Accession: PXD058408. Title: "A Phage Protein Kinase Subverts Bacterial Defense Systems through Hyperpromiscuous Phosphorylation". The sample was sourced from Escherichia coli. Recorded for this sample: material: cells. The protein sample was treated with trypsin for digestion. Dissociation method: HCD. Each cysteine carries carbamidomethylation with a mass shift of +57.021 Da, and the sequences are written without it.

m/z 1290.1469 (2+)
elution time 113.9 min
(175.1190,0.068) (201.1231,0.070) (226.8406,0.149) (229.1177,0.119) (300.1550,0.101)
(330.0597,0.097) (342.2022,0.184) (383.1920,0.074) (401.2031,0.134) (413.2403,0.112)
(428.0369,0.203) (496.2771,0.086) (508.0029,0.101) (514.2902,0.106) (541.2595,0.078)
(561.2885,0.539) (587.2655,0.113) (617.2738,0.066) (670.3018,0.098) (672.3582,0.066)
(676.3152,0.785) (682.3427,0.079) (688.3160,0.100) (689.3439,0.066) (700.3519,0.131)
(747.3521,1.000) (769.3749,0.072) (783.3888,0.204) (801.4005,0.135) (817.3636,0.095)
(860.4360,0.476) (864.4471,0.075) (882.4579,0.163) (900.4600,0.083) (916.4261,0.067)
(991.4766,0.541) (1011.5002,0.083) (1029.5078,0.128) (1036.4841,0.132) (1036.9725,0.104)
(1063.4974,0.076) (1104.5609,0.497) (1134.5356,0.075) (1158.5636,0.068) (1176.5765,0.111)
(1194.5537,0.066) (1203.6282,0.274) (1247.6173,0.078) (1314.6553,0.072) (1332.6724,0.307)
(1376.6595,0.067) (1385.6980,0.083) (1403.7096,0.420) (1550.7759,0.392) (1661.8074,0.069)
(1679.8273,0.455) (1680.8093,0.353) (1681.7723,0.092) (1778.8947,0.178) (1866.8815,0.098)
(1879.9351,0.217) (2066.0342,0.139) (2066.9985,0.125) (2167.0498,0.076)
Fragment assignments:
mz,ion
201.1231,a2
229.1177,b2
300.1550,int. DIA
342.2022,b3
401.2031,int. DIAT
413.2403,b4
496.2771,b5-18
514.2902,b5
561.2885,y5
672.3582,a7
676.3152,y6
682.3427,b7-18
700.3519,b7
747.3521,y7
783.3888,b8-18
801.4005,b8
860.4360,y8
882.4579,b9-18
900.4600,b9
991.4766,y9
1011.5002,b10-18
1029.5078,b10
1104.5609,y10
1158.5636,b11-18
1176.5765,b11
1203.6282,y11
1247.6173,b12
1314.6553,y12-18
1332.6724,y12
1376.6595,b13
1385.6980,y13-18
1403.7096,y13
1550.7759,y14
1661.8074,y15-18
1679.8273,y15
1778.8947,y16
1879.9351,y17
2167.0498,y20
Leading candidate: LDIATGETVEFAEVLMIAN[Deamidated]GEEVK (confident, 99%)
Molecular formula: C113H183N25O41S | Calculated monoisotopic mass: 2578.2724 Da | Error: +2.7 ppm | Bond coverage: 17 of 23 | Protein: Large ribosomal subunit protein bL21 (rplU, P0AG49)